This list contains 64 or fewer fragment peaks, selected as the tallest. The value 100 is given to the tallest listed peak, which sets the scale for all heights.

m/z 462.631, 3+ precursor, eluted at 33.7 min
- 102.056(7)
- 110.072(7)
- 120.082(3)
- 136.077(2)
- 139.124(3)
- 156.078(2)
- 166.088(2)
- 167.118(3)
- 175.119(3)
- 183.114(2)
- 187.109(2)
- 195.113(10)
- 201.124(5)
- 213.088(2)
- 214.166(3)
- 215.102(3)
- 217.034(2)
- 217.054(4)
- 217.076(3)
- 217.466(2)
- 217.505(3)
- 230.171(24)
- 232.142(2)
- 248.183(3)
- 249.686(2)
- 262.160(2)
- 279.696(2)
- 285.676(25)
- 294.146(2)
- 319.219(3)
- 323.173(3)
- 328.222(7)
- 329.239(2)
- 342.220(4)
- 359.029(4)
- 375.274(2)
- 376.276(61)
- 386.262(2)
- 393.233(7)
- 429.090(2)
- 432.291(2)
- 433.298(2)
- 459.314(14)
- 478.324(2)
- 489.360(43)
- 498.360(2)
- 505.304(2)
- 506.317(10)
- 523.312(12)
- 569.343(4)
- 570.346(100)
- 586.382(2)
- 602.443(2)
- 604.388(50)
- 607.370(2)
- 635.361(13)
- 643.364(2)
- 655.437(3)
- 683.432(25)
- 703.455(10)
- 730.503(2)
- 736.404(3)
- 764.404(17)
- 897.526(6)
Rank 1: (tmt)-LEPSQLLK(tmt)
Confidence: 98%
PTMs: a TMT 6/10/11-plex tag on the N-terminus and a TMT 6/10/11-plex tag on K8
Formula: C58[13C]8H114N12[15N]2O17
Backbone bonds with an ion: 4 of 7
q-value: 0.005
Taxon: Rattus norvegicus
Neutral mass: 1384.871 Da
Residues whose order the peaks leave open: L1-S4
Marked peaks: immonium E (102.056) | whole tag (230.171) | y1 (376.276) | y2 (489.360) | y3 (602.443) | y4 (730.503) | b6 (897.526)

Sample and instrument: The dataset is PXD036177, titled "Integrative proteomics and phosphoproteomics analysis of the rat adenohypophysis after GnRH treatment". The sample was taken from Rattus norvegicus. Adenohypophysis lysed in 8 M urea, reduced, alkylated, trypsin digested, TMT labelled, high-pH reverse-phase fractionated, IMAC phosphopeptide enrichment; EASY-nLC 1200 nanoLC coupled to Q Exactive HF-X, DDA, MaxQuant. Sample conditions: material: adenohypophysis; multiplexed conditions: negative control and GnRH (gonadorelin) treated. Enzymatic digestion was performed using trypsin. Peptides were fragmented with HCD.